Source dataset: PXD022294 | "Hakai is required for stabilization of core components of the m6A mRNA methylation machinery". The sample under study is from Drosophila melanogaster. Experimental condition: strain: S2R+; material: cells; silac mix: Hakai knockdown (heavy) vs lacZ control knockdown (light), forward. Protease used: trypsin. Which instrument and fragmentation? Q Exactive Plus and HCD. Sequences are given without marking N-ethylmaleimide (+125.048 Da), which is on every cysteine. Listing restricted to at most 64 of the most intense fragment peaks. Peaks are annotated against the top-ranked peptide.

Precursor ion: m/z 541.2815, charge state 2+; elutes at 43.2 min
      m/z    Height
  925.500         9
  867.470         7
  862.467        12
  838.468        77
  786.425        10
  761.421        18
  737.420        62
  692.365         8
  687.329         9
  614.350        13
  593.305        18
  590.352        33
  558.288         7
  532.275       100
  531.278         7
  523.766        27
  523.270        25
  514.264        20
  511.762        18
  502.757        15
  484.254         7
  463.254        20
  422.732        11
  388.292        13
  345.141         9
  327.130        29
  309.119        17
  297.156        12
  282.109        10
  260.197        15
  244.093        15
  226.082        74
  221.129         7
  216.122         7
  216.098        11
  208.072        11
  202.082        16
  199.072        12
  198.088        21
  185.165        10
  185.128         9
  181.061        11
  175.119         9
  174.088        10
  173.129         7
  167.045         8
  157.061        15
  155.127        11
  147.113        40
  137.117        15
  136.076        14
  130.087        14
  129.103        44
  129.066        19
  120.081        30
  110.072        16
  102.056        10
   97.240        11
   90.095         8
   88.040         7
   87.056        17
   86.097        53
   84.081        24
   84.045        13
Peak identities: imm. K-NH3 (84.081), imm. L/I (86.097), imm. N (87.056), imm. D (88.040), imm. F (120.081), a1 (129.066), y1-H2O (129.103), y1-NH3 (130.087), y1 (147.113), b1 (157.061), a2 (216.098), b2-H2O (226.082), b2 (244.093), y2 (260.197), b3-H2O (327.130), b3 (345.141), y3 (388.292), y8++ (463.254), parent-H2O++ (532.275), y5 (590.352), y6 (737.420), y7 (838.468), y8 (925.500)
Match: (ac)-NSTFSDKLK (confidence 0.90)
Formula: C47H76N12O17 | Monoisotopic mass: 1080.5451 Da | Precursor mass error: +3.1 ppm | Intensity explained: 59% | Backbone bonds with an ion: 7 of 8 | From protein: transketolase (Tkt, Q9VHN7) | Residues: 348-356 | Precursor neutral mass: 1080.548 Da